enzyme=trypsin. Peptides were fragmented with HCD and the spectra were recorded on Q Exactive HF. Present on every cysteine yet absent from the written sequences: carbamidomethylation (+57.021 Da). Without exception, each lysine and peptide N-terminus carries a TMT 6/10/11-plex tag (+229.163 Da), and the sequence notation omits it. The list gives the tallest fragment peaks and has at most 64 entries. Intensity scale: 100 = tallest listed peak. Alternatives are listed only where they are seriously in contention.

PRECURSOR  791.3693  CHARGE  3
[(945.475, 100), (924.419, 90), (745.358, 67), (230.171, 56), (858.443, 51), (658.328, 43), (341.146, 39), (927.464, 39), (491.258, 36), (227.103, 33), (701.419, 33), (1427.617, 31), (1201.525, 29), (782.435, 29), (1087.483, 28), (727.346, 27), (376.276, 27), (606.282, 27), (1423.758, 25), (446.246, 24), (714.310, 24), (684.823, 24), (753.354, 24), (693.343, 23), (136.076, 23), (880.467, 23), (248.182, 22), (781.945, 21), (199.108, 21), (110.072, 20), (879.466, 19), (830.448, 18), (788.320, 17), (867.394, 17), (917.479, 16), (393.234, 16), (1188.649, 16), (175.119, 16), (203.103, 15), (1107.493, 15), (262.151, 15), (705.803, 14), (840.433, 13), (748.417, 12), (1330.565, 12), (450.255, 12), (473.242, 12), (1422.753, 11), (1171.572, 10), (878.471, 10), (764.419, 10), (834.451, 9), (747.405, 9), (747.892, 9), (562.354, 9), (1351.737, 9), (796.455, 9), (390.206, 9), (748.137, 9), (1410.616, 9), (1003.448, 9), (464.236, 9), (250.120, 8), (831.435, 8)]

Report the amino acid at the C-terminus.
Arginine, written R.

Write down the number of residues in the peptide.
19 residues in total.

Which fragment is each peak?
175.119: y1 +R | 262.151: y2 +S | 390.206: y3 +Q | 491.258: y4 +T | 606.282: y5 +D | 753.354: y6 +F | 867.394: y7 +N | 924.419: y8 +G | 1087.483: y9 +Y | 1201.525: y10 +N | 1330.565: y11 +E | 1427.617: y12 +P | 714.310: y12 2+ | 446.246: b2 +DT | 658.328: b4 +PD | 745.358: b5 +S | 858.443: b6 +L | 945.475: b7 +S | 1171.572: b9 +PE | 473.242: y4-H2O | 705.803: y12-NH3 2+ | 727.346: b5-H2O | 840.433: b6-H2O | 927.464: b7-H2O | 830.448: a6 | 917.479: a7 | 199.108: internal TP | 227.103: internal PE | 341.146: internal PEN | 136.076: immonium Y | 230.171: tag ion

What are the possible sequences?
DTPDSLSPENYGNFDTQSR (99%)